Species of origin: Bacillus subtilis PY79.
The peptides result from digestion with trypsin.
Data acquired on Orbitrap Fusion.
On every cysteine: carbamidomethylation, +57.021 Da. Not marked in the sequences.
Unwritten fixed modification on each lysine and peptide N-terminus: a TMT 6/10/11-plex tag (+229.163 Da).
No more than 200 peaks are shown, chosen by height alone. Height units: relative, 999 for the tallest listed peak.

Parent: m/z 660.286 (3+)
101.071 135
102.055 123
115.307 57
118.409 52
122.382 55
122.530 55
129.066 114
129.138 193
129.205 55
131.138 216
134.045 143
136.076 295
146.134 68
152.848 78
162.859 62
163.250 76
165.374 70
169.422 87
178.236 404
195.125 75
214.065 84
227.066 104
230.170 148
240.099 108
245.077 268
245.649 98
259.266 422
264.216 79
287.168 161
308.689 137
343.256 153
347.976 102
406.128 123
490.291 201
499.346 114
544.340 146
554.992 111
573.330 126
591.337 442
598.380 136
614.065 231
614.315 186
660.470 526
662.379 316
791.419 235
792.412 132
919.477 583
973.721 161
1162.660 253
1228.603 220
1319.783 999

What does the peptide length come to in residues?
Its length is 14 residues.

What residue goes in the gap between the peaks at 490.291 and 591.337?
They sit 101.046 apart, and that matches threonine (T) (residue mass 101.048).

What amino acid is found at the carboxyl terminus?
It is aspartate (D).

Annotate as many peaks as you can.
101.071 is imm Q | 102.055 is imm E | 129.138 is reporter ion | 131.138 is reporter ion | 134.045 is y_1 | 136.076 is imm Y | 230.170 is intact tag | 245.077 is y_2-H2O | 343.256 is b_1 | 406.128 is int EEM[Oxidation] | 490.291 is b_2 | 573.330 is b_3-H2O | 591.337 is b_3 | 598.380 is b_4-CH4SO | 662.379 is b_4 | 791.419 is b_5 | 919.477 is b_6

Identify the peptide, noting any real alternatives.
LM[Oxidation]TAEQYEEM[Oxidation]TQED
Confidence: 99%

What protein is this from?
Glycine cleavage system H protein (gcvH, O32174), residues 114 to 127.

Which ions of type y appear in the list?
y1.

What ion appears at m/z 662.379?
At m/z 662.379: b_4, corresponding to the first 4 residues (LMTA), charge 1+.